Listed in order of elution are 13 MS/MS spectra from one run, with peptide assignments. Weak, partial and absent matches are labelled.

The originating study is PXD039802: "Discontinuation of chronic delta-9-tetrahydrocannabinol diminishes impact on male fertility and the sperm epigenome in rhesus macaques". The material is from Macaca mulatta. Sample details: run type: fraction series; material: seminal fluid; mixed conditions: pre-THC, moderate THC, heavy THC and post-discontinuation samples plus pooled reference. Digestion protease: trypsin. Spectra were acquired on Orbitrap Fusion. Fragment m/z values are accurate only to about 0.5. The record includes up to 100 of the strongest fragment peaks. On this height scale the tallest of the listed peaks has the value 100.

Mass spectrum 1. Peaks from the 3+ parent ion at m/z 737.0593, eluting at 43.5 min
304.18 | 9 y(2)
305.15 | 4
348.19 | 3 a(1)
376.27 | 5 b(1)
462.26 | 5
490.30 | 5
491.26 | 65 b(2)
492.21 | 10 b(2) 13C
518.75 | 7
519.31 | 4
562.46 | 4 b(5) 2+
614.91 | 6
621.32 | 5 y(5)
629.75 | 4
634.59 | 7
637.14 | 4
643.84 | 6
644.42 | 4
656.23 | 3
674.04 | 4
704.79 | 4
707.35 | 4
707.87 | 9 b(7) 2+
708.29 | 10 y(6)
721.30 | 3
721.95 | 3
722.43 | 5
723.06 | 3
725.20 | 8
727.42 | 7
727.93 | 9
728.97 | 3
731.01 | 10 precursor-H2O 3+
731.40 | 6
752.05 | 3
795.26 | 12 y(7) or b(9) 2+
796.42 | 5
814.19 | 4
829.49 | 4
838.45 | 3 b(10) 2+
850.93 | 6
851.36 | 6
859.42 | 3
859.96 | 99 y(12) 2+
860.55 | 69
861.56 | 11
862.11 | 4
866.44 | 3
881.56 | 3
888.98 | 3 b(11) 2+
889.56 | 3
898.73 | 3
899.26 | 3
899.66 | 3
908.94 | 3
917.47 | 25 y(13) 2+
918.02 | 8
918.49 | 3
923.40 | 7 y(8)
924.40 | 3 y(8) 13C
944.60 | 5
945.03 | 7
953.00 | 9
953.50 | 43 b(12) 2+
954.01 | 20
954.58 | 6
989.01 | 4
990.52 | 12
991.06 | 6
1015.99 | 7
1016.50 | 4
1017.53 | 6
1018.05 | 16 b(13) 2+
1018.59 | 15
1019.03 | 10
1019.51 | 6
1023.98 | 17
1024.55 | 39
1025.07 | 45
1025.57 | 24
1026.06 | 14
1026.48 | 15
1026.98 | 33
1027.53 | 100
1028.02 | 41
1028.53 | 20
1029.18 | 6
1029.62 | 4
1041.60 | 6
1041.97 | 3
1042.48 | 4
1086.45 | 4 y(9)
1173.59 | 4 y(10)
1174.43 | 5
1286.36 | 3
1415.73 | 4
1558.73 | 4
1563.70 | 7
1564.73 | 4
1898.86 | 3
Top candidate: (tmtpro)-AN(deam)K(tmtpro)ISYQSSSTEER
ID confidence: confident
Molecular formula: C81[13C]14H155N21[15N]4O34; Precursor error: +1.9 ppm; Measured neutral mass: 2208.156 Da; Residues the ladder does not order: K3-I4

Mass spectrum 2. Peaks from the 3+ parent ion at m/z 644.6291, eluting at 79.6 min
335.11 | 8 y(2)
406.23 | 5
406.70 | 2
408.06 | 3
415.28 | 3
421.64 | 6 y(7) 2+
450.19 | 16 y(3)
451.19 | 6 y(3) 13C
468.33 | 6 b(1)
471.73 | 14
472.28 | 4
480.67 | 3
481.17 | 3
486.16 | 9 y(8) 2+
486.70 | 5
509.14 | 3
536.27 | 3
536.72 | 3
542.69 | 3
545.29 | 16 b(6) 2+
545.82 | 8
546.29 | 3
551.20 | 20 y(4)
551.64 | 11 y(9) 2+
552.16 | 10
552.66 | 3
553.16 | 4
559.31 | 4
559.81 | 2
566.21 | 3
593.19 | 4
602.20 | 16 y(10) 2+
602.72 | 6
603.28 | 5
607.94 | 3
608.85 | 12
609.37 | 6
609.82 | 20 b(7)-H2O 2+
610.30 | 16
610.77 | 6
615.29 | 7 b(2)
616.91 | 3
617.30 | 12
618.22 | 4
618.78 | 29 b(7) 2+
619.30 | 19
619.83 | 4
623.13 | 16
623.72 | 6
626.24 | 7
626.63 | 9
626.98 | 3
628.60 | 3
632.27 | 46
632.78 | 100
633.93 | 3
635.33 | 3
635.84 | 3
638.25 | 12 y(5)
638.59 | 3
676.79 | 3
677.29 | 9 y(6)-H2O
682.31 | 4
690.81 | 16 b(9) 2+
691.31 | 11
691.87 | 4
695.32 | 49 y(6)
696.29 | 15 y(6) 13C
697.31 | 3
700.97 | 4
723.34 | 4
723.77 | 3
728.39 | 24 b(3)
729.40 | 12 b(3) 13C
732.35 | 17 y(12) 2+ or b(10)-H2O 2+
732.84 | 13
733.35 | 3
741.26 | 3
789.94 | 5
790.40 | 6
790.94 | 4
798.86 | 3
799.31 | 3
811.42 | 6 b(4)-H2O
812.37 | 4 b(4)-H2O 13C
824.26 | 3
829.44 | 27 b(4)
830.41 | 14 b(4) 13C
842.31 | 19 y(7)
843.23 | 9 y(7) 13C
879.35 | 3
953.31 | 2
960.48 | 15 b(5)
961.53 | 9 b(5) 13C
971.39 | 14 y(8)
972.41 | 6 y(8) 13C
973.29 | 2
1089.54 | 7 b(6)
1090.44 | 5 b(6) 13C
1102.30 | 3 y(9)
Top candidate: (tmtpro)-YFLTMEM(ox)GSTDC(cam)R at M+1
ID confidence: confident
Molecular formula: C75[13C]7H128N18[15N]2O27S3; Measured neutral mass: 1930.865 Da (M+1 peak); Residues the ladder does not order: C12-R13

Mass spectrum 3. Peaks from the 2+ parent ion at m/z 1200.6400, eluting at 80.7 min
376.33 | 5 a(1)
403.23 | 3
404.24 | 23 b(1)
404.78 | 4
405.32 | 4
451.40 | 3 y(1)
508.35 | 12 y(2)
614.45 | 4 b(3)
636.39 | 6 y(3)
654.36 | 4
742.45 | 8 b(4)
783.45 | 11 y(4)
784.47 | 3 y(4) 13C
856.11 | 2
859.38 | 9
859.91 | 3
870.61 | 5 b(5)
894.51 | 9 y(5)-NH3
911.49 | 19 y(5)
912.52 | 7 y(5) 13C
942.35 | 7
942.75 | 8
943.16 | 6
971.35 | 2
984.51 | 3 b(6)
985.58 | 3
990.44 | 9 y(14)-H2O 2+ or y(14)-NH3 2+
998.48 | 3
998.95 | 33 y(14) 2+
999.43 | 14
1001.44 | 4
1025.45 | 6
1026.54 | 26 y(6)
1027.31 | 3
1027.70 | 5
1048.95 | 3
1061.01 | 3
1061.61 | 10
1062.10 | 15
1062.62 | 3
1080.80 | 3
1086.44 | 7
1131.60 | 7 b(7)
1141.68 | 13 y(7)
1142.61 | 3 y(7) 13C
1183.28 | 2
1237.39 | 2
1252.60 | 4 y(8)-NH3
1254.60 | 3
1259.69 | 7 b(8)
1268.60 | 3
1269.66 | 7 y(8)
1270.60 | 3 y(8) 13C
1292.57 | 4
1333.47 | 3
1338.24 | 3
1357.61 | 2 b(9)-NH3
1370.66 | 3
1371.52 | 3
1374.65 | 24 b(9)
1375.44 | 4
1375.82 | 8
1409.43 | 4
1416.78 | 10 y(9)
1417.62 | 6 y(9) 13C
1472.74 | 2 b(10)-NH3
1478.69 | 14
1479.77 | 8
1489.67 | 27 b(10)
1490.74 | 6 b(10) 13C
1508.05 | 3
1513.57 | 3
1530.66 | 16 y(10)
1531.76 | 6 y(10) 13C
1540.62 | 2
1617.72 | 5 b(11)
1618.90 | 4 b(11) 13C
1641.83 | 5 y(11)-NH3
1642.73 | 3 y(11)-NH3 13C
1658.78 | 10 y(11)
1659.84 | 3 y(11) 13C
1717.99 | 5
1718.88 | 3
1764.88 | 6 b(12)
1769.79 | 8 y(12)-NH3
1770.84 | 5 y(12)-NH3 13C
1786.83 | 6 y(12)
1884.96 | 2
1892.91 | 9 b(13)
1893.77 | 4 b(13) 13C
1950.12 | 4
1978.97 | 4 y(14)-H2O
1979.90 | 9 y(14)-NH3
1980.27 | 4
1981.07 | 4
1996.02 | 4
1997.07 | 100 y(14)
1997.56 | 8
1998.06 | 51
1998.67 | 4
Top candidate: (tmtpro)-VPLQQNFQDN(deam)QFQGK(tmtpro)
ID confidence: confident
Molecular formula: C95[13C]14H168N24[15N]4O32; Precursor error: -3.2 ppm; Measured neutral mass: 2399.265 Da; Residues the ladder does not order: P2-L3

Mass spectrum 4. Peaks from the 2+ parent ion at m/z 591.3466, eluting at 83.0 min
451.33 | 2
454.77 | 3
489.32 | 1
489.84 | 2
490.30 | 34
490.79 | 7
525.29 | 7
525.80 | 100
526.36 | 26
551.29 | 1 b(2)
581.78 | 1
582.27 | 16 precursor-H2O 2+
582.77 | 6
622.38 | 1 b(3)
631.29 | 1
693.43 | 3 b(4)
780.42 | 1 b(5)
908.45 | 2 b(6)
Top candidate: (tmtpro)-FVAASQAAL
ID confidence: probable
Molecular formula: C48[13C]7H89N11[15N]2O15; Precursor error: +0.8 ppm; Measured neutral mass: 1180.679 Da; Residues the ladder does not order: F1-V2, A7-L9

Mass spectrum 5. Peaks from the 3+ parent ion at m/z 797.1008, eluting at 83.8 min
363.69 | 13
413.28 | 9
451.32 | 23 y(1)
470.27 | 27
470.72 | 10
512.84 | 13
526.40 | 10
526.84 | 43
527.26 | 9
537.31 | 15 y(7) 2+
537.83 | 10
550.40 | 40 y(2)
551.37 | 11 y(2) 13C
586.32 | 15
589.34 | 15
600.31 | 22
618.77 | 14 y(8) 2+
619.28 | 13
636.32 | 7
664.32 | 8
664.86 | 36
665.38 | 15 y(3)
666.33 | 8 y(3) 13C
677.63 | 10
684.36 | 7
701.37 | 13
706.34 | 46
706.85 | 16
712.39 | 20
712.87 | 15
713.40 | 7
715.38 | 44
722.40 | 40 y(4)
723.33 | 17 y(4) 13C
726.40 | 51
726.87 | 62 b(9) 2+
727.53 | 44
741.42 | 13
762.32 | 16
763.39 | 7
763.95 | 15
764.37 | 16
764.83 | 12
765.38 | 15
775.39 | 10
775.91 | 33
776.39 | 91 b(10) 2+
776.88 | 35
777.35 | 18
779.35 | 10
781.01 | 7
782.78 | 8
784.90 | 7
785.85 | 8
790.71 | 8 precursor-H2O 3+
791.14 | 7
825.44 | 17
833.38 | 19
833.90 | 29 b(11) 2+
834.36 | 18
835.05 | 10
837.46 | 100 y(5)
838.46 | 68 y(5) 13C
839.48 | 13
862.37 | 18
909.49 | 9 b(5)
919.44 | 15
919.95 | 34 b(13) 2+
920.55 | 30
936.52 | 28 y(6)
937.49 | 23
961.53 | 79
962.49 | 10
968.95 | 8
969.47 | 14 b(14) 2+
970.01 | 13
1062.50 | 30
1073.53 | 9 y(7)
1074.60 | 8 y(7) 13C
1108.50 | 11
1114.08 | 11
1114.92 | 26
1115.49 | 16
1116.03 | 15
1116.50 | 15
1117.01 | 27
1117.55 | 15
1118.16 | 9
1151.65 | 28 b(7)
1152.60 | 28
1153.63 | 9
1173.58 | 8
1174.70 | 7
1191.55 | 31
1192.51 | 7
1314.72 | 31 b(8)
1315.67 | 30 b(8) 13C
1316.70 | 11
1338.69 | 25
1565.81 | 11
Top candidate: (tmtpro)-VTQEFLEYHVN(deam)GDVK(tmtpro) at M+2
ID confidence: likely
Measured neutral mass: 2388.281 Da (M+2 peak)

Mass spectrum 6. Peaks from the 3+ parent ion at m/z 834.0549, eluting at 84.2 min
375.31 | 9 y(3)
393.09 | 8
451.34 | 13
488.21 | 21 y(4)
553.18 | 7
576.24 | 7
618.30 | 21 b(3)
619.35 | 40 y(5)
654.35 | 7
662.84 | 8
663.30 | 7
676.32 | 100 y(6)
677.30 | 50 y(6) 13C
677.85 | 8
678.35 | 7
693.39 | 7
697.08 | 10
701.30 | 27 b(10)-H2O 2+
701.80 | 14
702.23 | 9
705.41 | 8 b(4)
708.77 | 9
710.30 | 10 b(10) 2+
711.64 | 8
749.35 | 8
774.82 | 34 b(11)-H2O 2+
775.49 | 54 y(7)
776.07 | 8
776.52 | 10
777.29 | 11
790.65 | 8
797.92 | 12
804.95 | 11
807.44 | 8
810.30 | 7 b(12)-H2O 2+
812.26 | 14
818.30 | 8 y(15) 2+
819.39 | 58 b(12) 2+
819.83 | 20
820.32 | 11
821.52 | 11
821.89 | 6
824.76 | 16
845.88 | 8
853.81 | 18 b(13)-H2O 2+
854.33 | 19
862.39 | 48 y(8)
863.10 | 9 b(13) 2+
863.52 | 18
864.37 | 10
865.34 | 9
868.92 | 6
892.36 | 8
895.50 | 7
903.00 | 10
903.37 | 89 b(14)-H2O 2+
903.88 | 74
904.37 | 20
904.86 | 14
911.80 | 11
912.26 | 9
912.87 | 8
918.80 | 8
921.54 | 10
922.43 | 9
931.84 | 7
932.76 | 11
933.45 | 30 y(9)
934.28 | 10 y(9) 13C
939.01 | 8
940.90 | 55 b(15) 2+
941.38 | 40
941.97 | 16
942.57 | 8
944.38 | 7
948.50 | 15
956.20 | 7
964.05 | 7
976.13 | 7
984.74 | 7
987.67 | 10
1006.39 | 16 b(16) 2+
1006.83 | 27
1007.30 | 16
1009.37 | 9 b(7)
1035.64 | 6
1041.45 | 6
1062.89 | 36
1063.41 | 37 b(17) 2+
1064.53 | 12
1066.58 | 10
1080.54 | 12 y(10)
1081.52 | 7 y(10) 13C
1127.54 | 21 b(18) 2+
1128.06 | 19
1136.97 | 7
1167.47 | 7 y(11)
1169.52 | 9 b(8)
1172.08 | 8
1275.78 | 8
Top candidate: (tmtpro)-NQASC(cam)GSC(cam)YSFASVGMLEAR at M+1
ID confidence: confident
Molecular formula: C97[13C]7H164N28[15N]2O35S3; Measured neutral mass: 2499.143 Da (M+1 peak); Residues the ladder does not order: N1-A3, G6-S7, A19-R20

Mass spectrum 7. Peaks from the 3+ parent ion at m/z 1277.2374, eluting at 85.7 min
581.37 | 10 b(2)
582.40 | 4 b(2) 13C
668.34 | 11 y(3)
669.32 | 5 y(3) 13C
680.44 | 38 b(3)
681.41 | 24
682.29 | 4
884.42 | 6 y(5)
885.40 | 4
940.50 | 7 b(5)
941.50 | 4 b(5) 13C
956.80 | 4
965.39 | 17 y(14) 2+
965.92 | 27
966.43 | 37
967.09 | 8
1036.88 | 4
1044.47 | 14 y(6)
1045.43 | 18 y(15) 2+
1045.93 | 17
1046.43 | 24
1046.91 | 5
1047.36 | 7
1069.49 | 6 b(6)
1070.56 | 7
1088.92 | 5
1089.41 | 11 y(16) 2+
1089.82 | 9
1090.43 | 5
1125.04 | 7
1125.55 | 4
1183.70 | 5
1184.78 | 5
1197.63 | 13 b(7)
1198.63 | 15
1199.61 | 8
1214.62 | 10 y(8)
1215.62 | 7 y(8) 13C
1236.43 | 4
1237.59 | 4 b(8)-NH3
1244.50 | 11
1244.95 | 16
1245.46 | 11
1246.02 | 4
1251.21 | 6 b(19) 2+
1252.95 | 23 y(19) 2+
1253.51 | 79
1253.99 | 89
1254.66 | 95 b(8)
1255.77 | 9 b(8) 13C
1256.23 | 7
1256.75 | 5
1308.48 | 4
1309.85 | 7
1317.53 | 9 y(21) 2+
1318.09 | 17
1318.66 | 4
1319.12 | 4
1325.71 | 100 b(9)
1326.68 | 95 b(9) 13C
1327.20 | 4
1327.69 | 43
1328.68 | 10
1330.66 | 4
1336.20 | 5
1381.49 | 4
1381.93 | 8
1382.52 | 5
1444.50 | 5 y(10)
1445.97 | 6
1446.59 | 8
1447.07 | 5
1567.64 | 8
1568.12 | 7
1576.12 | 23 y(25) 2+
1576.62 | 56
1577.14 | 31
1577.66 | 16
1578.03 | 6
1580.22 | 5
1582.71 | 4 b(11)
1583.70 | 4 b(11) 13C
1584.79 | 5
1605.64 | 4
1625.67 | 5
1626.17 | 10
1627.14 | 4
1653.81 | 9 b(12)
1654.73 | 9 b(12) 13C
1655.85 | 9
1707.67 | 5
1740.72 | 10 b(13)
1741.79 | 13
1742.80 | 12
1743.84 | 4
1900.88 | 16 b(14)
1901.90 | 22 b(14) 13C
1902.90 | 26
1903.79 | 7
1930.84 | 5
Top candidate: (tmtpro)-LYVPYEQGAPC(cam)ASC(cam)PNNC(cam)DDGLC(cam)TN(deam)GC(cam)K(tmtpro)
ID confidence: probable
Molecular formula: C146[13C]14H247N39[15N]4O55S5; Precursor error: +2.5 ppm; Measured neutral mass: 3828.690 Da; Residues the ladder does not order: L1-Y2, P4-Y5, P10-C11, P15-C18, G21-L22, T24-N25, G26-K28

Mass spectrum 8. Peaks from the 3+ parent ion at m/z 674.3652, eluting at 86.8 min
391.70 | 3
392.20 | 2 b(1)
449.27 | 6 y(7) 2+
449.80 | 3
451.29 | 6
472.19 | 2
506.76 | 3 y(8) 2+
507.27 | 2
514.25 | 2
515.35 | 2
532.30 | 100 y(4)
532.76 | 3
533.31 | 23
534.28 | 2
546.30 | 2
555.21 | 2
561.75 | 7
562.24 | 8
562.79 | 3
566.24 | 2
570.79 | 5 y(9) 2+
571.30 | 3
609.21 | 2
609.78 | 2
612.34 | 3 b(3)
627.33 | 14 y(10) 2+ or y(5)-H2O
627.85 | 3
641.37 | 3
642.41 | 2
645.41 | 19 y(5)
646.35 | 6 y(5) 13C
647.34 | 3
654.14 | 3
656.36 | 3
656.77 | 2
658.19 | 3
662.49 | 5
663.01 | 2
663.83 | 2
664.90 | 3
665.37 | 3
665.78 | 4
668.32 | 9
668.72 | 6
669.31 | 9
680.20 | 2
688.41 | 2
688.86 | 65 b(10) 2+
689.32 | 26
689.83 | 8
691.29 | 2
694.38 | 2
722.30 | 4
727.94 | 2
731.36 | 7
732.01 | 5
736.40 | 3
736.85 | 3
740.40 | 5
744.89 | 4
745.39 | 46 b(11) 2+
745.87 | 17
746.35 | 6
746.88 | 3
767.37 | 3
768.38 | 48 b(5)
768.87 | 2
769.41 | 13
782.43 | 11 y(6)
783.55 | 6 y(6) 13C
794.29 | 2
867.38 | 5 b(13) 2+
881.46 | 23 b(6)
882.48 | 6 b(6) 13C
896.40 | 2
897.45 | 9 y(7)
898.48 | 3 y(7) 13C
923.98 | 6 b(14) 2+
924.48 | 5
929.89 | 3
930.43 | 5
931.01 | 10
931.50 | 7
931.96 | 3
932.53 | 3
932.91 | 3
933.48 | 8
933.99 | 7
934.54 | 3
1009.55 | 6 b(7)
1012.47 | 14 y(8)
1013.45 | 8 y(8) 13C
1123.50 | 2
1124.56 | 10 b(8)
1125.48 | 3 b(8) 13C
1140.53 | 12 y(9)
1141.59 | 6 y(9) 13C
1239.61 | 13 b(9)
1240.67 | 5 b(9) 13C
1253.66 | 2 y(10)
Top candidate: (tmtpro)-SYGGVIQDDHIPFLR
ID confidence: confident
Molecular formula: C86[13C]7H142N22[15N]2O26; Precursor error: +1.7 ppm; Measured neutral mass: 2020.074 Da; Residues the ladder does not order: Y2-G3, G4-V5, P12-F13

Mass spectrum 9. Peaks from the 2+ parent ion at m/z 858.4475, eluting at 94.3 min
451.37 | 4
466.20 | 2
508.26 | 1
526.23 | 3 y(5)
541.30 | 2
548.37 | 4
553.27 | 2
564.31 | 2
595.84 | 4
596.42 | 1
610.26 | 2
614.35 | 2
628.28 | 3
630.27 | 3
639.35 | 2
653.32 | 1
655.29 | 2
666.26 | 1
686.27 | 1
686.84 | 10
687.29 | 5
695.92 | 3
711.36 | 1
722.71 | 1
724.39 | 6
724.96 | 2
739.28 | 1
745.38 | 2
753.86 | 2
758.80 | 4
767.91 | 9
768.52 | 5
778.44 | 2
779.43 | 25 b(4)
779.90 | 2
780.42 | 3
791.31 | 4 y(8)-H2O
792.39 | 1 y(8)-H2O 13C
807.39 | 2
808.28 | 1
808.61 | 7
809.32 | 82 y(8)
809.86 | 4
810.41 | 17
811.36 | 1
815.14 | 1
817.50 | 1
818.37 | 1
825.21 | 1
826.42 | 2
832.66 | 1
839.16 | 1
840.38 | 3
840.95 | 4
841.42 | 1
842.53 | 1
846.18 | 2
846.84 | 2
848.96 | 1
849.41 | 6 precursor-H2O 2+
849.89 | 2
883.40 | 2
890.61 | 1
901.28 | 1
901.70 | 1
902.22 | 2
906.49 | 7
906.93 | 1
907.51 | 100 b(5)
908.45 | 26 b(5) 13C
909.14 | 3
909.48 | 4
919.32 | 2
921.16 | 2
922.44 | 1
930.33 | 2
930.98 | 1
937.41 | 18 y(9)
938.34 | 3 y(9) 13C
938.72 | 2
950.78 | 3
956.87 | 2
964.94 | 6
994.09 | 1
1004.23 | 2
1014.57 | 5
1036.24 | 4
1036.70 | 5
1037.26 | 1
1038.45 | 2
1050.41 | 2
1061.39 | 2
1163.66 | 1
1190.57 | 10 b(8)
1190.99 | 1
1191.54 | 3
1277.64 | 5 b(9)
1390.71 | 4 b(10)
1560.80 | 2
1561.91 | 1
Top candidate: (tmtpro)-TM(ox)LLQPGESLGSY
ID confidence: confident
Molecular formula: C69[13C]7H123N15[15N]2O25S; Precursor error: +1.9 ppm; Measured neutral mass: 1714.880 Da; Residues the ladder does not order: T1-L4, P6-E8, G11-Y13

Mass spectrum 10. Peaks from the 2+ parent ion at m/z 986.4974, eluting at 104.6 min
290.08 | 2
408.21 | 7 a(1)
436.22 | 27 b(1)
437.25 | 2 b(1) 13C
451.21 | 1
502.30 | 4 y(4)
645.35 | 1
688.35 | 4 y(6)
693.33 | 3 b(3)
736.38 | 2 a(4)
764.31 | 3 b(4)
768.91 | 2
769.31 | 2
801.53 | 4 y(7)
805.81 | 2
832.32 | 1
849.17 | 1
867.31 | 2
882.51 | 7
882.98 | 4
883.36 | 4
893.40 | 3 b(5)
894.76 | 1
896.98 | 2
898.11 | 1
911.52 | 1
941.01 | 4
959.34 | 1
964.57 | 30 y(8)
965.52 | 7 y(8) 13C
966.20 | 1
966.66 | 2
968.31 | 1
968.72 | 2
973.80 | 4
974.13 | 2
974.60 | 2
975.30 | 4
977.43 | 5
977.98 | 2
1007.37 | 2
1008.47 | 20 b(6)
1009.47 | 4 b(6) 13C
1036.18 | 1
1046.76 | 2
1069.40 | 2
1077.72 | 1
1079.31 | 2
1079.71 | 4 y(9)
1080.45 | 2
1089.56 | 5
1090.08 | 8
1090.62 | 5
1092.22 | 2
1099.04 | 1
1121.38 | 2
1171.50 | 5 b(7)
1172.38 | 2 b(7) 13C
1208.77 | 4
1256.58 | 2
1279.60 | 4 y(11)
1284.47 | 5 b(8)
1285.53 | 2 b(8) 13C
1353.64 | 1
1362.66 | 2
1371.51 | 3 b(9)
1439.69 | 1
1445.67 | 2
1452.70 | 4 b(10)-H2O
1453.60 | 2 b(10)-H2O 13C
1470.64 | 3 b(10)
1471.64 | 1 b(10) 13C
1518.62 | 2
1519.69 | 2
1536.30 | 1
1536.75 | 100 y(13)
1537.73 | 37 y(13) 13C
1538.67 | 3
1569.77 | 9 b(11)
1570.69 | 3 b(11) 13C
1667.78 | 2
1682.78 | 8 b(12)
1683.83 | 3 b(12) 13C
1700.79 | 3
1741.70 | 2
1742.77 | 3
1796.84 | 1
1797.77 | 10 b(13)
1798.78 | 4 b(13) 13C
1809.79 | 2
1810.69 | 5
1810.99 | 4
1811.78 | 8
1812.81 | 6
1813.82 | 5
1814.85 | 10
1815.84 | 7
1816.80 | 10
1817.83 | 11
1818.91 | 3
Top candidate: (tmtpro)-MPC(cam)AEDYLSVVLN(deam)R
ID confidence: confident
Molecular formula: C79[13C]7H139N19[15N]2O27S2; Precursor error: +1.8 ppm; Measured neutral mass: 1970.980 Da; Residues the ladder does not order: P2-C3

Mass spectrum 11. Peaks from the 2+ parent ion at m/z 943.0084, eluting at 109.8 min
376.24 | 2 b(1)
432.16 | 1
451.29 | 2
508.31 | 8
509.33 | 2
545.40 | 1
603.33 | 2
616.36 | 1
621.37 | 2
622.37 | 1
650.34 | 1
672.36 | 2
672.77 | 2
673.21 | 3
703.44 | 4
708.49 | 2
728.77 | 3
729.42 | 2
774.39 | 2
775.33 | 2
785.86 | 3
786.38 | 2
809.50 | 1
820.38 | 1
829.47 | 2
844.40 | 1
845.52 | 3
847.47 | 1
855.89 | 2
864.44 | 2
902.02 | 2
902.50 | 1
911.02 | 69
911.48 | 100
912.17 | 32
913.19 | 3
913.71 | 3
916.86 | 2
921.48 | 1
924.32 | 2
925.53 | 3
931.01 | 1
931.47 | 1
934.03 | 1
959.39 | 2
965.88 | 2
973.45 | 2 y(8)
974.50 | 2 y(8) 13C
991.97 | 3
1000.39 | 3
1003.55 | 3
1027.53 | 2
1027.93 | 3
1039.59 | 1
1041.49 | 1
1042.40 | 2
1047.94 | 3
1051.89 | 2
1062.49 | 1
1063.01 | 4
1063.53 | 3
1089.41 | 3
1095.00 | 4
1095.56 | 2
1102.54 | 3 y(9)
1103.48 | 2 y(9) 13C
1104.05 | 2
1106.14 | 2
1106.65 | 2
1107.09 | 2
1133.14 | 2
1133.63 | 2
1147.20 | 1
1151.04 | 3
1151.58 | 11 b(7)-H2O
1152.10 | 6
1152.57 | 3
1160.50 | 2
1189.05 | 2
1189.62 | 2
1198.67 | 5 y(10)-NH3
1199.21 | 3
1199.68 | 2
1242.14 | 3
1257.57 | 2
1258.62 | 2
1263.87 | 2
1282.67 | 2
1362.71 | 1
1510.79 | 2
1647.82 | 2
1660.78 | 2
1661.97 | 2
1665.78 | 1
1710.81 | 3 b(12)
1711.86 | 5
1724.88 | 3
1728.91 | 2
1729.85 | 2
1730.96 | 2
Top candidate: (tmtpro)-AM(ox)FIEEQLSLLDR
ID confidence: possible
Measured neutral mass: 1884.002 Da

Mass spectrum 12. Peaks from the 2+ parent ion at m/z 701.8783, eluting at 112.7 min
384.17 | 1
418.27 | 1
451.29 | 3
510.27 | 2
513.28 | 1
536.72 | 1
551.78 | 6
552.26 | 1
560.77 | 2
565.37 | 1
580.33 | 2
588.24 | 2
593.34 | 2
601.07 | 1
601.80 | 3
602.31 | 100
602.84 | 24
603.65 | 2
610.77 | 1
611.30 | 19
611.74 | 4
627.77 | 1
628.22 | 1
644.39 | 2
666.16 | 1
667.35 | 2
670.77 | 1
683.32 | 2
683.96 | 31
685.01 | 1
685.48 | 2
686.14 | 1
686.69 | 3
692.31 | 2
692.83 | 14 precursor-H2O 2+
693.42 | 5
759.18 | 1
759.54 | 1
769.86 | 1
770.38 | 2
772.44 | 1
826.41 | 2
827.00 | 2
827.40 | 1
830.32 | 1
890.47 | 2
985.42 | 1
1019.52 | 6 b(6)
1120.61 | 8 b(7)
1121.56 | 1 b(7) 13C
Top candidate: (tmtpro)-ILLDMETTY
ID confidence: probable
Molecular formula: C57[13C]7H104N10[15N]2O20S; Precursor error: +2.4 ppm; Measured neutral mass: 1401.742 Da; Residues the ladder does not order: I1-E6, T8-Y9

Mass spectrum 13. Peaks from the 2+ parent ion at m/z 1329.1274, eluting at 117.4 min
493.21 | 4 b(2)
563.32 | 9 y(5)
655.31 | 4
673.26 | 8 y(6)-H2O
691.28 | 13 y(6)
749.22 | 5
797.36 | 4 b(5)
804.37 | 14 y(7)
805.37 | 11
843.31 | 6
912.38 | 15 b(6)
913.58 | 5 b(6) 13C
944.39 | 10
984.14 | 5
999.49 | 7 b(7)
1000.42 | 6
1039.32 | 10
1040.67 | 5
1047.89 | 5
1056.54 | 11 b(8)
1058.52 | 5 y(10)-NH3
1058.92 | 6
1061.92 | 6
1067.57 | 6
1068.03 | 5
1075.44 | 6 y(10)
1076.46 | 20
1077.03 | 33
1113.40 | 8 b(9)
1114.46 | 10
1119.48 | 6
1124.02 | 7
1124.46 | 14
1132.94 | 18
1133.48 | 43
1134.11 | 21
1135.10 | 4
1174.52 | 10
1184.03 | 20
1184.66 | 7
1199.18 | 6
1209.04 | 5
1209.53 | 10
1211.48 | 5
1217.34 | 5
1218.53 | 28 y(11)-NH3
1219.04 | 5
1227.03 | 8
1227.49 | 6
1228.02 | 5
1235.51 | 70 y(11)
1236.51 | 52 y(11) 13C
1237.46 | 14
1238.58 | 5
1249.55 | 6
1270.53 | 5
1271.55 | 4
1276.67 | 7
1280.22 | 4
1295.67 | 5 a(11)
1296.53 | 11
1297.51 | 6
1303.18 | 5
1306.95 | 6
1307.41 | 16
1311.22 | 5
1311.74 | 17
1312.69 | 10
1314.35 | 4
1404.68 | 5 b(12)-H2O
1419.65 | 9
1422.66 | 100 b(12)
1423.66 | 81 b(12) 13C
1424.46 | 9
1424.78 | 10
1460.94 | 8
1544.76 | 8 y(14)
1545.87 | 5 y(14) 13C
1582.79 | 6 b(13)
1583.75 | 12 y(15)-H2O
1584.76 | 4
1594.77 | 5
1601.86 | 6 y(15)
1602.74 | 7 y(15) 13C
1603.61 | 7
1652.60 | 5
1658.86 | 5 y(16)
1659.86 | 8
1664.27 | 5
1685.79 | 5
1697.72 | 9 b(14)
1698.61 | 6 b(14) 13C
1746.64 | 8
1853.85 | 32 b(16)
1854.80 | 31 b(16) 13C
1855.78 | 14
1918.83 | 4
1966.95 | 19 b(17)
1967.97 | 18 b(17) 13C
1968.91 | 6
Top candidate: (tmtpro)-STC(cam)SGDSGGPLVC(cam)DGVLQGITSW
ID confidence: confident
Molecular formula: C105[13C]7H178N28[15N]2O40S2; Precursor error: -1.2 ppm; Measured neutral mass: 2656.240 Da; Residues the ladder does not order: S1-T2, C3-G5, P10-V12, G15-V16, G19-W23